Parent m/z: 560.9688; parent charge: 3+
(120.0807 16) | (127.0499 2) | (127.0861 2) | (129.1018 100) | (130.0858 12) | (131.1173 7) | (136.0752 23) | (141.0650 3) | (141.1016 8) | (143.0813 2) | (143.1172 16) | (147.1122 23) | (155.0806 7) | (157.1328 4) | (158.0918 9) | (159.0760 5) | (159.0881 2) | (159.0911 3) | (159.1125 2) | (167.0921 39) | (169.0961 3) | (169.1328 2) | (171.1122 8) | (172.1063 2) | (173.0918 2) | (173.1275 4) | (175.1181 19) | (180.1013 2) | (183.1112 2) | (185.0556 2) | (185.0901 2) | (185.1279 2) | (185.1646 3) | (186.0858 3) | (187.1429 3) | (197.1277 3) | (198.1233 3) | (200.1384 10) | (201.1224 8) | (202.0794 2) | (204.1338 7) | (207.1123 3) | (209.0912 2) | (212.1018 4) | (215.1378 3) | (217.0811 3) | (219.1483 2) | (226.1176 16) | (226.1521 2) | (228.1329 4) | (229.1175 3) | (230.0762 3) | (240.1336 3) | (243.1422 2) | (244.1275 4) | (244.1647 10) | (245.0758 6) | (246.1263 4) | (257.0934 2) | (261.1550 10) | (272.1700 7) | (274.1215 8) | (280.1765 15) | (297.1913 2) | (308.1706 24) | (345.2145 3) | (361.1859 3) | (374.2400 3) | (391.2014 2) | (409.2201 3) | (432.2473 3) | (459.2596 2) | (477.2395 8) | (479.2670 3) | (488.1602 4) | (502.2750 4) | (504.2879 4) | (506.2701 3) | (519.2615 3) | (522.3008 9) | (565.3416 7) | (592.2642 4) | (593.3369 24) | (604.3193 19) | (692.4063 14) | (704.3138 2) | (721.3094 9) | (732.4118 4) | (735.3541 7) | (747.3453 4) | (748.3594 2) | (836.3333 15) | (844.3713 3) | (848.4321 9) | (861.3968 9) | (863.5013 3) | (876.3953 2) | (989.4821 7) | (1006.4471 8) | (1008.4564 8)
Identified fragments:
129.1018  y1-H2O
167.0921  a1
593.3369  b5
308.1706  b2
147.1122  y1
280.1765  a2
692.4063  b6
130.0858  y1-NH3
261.1550  y2
522.3008  b4
861.3968  y7
989.4821  y8
565.3416  a5
488.1602  NDEE internal
504.2879  b4-H2O
244.1275  y2-NH3
747.3453  y6
409.2201  b3
374.2400  y3
844.3713  y7-NH3
243.1422  y4-H2O 2+
391.2014  b3-H2O
459.2596  b8-NH3 2+
Plausible peptides:
1. [Carbamidomethyl]-HITLAVKNDEELNK [45%]
2. H[Carbamidomethyl]ITLAVKNDEELNK [30%]
Observed mass: 1679.885 Da

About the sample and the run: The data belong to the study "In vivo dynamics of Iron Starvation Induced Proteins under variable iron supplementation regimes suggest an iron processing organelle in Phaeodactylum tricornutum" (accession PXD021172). Sample source (organism): Phaeodactylum tricornutum. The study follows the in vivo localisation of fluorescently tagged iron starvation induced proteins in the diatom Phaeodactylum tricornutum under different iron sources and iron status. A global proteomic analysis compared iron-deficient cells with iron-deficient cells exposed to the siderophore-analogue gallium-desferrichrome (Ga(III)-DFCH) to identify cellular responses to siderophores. Recorded for this sample: material: cells. The protease used was trypsin. The instrument in this experiment was Q Exactive Plus.